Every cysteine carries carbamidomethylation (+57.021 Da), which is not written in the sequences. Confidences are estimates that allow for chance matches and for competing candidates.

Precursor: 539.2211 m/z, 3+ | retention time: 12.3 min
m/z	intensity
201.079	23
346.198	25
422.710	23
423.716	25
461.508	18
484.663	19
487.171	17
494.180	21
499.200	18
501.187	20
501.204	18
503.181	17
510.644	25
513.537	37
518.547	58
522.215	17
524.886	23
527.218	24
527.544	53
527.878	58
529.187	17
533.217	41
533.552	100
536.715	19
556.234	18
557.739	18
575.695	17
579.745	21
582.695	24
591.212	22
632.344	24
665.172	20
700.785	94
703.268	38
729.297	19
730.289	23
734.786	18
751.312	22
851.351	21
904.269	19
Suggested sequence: NTDQASMPDNTAAQK and an aluminium ion in place of three protons (+23.958 Da), position not fixed by the fragments
Confidence: unlikely
Identified fragments:
422.710 y8++
533.217 precursor-H2O+++
533.552 precursor-NH3+++
632.344 y6
700.785 y13++
751.312 y14++

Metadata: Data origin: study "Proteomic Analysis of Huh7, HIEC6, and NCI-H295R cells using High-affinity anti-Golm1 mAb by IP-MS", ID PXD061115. Biological source: Homo sapiens. Experimental condition: strain: NCI-H295R; treatment: control IgG pull-down; extract: immunoprecipitation. Digestion of the proteins employed trypsin. The instrument in this experiment was Bruker Daltonics timsTOF series.